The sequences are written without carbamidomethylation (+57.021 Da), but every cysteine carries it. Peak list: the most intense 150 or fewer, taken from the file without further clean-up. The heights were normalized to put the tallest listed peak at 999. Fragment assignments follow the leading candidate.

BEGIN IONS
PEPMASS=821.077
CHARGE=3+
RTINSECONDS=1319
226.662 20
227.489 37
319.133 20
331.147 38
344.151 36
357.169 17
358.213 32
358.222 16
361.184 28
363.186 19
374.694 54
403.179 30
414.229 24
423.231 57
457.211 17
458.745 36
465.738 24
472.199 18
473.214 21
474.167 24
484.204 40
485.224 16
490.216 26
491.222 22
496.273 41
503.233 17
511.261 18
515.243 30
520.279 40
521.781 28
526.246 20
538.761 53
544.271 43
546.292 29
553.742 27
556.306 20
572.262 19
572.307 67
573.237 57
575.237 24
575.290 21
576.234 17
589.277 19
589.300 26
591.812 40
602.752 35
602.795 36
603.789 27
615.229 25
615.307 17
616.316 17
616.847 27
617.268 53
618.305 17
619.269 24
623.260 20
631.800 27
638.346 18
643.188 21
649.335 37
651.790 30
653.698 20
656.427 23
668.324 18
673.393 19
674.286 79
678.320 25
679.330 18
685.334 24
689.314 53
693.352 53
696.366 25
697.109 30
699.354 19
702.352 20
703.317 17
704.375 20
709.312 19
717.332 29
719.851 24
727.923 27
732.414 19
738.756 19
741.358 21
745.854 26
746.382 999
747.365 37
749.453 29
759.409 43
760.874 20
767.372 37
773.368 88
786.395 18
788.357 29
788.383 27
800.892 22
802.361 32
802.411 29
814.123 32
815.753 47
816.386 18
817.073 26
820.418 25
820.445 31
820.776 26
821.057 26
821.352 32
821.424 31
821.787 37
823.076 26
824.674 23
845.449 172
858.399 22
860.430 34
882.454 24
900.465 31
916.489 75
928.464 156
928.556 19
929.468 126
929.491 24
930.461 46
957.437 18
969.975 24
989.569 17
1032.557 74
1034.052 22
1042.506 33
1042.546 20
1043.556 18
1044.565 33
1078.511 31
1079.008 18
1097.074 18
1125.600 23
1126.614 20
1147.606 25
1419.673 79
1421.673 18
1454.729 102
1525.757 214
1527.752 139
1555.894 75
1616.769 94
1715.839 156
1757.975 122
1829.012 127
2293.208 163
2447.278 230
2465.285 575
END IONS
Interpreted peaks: 520.279 y4, 649.335 y5, 746.382 y6, 845.449 y7, 423.231 y7(2+), 916.489 y8, 458.745 y8(2+), 538.761 y9(2+), 602.795 y10(2+), 1419.673 y13, 358.213 b3, 544.271 b5, 615.307 b6, 702.352 b7, 929.491 b9, 1042.546 b10, 1616.769 b16, 1715.839 b17, 414.229 y7-H2O(2+), 1125.600 b11-H2O, 1527.752 b15-H2O, 1043.556 b10+i
Possible sequences:
#1 LLMGEASQVITGGQCAVPETLMR (90%)
Mods: only the fixed ones
Theoretical neutral mass: 2460.2175 Da
Backbone bonds with an ion: 13 of 22
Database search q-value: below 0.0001
Protein: TIGR01777 family protein (Amuc_1176, B2URB6)
Protein positions: 245-267
Organism: Akkermansia muciniphila
Observed mass: 2460.209 Da
Residues whose order the peaks leave open: L1-M3, G4-E5, Q8-V9, T11-G13, T20-R23

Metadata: Material from Akkermansia muciniphila ATCC BAA-835 was analysed. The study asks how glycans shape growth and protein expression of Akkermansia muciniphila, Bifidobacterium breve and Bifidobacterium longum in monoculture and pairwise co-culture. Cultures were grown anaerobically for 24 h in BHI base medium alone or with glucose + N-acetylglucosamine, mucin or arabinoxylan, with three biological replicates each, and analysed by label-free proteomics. Cell pellets lysed in 8 M urea, reduced, FASP alkylation and trypsin digestion, C18 ZipTip desalting; nanoElute C18 (25 cm Aurora) separation on a timsTOF Pro in positive DDA-PASEF mode; spectral counting (NSAF) quantification. Sample conditions: strain: ATCC BAA-835; treatment: monoculture; medium: BHI base medium; material: cell pellet; time: 24 h. Proteins were subjected to digestion with trypsin. Acquisition instrument: timsTOF Pro.